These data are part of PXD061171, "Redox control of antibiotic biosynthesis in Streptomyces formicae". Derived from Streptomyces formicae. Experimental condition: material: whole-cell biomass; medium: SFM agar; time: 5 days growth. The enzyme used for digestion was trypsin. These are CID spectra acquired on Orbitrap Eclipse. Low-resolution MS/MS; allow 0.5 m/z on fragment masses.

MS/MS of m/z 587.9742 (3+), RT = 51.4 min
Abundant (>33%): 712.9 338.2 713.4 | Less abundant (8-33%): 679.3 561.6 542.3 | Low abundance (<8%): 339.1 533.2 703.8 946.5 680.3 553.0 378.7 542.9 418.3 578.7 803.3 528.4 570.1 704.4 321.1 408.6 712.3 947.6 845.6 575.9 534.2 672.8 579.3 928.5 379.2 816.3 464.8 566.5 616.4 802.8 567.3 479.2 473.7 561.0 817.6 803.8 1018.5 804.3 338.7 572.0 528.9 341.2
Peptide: (tmtpro)-LPTTGATHPEDYR - very high, 99%
Molecular formula: C71[13C]7H121N19[15N]2O25 | Precursor mass error: -0.6 ppm | Backbone bonds with an ion: 5 of 12 | Taxon: Streptomyces formicae | Measured neutral mass: 1760.901 Da | Order taken from the database: P2-A6, P9-D11, Y12-R13
Identified fragments: y2 338.2; y5 679.3; y6 2+ 408.6; y12 2+ 672.8; b1 418.3; b6 845.6; b7 946.5; b8 2+ 542.3; b11 2+ 712.9; y2-NH3 321.1; b8-H2O 2+ 533.2; b11-H2O 2+ 703.8; y5 13C 680.3; b7 13C 947.6